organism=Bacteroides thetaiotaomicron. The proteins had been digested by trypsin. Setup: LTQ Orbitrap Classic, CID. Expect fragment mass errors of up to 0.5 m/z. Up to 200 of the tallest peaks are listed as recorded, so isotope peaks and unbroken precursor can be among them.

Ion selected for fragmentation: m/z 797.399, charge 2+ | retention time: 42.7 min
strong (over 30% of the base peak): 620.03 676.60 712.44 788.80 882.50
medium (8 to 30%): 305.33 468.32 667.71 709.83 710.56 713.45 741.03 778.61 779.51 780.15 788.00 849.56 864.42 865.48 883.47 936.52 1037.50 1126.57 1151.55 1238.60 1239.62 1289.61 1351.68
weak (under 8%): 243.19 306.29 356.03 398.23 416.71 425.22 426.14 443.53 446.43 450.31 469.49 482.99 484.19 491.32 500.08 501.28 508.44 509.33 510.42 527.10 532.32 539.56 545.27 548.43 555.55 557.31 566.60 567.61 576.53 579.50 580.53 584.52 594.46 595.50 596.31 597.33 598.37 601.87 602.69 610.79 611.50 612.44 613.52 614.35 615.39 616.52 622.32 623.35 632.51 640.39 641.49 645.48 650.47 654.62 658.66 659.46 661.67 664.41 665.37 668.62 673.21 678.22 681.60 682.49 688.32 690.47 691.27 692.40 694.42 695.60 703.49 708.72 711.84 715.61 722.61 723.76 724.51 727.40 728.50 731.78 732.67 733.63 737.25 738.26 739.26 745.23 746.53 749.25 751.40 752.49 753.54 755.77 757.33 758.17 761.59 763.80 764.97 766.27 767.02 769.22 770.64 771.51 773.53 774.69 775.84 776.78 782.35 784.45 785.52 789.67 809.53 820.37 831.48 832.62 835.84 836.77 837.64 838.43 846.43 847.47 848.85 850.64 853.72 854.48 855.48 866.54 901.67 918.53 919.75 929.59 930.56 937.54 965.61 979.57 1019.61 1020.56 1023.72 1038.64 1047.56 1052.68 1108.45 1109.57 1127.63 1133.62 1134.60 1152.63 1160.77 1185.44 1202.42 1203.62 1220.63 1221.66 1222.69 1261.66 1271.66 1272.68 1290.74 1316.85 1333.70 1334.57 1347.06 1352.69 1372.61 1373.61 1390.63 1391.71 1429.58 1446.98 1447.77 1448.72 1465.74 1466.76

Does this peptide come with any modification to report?
None.

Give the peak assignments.
b2 at 243.19, y3 at 305.33, y4 at 468.32, y4 isotope at 469.49, y5 at 615.39, y5 isotope at 616.52, y11(2+) at 620.03, b6-18 at 640.39, y12(2+) at 676.60, y6-18 at 694.42, y6-18 isotope at 695.60, y6 at 712.44, y6 isotope at 713.45, b7-18 at 727.40, y13(2+) at 741.03, parent-18(2+) at 788.80, y7-18 at 831.48, y7-18 isotope at 832.62, y7 at 849.56, y7 isotope at 850.64, a8 at 854.48, b8-18 at 864.42, b8 at 882.50, b8 isotope at 883.47, y8 at 936.52, y8 isotope at 937.54, y9-18 at 1019.61, y9 at 1037.50, y9 isotope at 1038.64, b10 at 1126.57, b10 isotope at 1127.63, y10-17 at 1134.60, y10 at 1151.55, y10 isotope at 1152.63, y11-18 at 1220.63, y11 at 1238.60, y11 isotope at 1239.62, b11 at 1289.61, b11 isotope at 1290.74, y12 at 1351.68, y12 isotope at 1352.69, b12-18 at 1372.61, b12 at 1390.63, b12 isotope at 1391.71, b13 at 1447.77, b13 isotope at 1448.72

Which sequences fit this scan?
IEISNTSHPFYTGK (99%)

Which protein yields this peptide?
Large ribosomal subunit protein bL31B (rpmE2, Q8A733), residues 48 to 61.

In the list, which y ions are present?
y3, y4, y5, y6, y7, y8, y9, y10, y11, y12 and y13.

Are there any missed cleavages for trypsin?
Missed cleavages: none.